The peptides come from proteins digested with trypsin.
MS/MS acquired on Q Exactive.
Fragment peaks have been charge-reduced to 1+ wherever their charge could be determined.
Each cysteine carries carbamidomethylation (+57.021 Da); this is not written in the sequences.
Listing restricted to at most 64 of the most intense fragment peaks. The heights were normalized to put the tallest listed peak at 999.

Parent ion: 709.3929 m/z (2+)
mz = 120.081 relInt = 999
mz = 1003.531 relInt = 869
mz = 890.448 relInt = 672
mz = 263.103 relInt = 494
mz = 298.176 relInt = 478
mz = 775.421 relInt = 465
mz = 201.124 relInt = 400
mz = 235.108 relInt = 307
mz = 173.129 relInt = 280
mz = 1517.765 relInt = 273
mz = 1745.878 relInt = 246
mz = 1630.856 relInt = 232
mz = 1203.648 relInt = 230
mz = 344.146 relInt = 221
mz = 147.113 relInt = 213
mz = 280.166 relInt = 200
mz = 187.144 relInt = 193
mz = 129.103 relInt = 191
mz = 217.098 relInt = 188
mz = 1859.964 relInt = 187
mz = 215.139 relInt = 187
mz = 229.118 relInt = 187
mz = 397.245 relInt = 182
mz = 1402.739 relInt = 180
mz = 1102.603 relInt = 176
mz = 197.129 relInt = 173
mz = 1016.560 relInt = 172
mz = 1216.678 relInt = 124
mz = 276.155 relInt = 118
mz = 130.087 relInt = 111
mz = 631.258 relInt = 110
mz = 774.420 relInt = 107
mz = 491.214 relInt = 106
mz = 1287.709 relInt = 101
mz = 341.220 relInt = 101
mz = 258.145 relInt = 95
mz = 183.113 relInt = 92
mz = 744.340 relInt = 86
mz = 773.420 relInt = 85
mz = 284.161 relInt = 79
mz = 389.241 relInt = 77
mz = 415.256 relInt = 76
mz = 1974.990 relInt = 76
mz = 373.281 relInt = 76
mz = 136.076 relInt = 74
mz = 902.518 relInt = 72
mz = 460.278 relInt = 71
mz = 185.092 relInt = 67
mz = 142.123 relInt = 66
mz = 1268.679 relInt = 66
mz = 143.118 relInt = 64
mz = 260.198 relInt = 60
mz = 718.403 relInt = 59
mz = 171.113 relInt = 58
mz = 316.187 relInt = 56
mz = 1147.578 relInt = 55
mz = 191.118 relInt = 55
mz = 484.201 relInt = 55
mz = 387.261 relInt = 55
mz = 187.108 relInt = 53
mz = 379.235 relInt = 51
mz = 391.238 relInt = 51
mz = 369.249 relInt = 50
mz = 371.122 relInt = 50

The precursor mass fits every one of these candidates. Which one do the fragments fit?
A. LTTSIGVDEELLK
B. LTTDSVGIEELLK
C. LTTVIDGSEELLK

Answer: C
b and y ions matched: 7 for A, 7 for B and 12 for C.

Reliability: 99%
Identified fragments:
1003.53  y9
890.45  y8
298.18  b3-18
775.42  y7
1203.65  y11
147.11  y1
187.14  a2
129.10  y1-18
215.14  b2
397.25  b4-18
1102.60  y10
197.13  b2-18
130.09  y1-17
415.26  b4
373.28  y3
260.20  y2
718.40  y6
316.19  b3
387.26  a4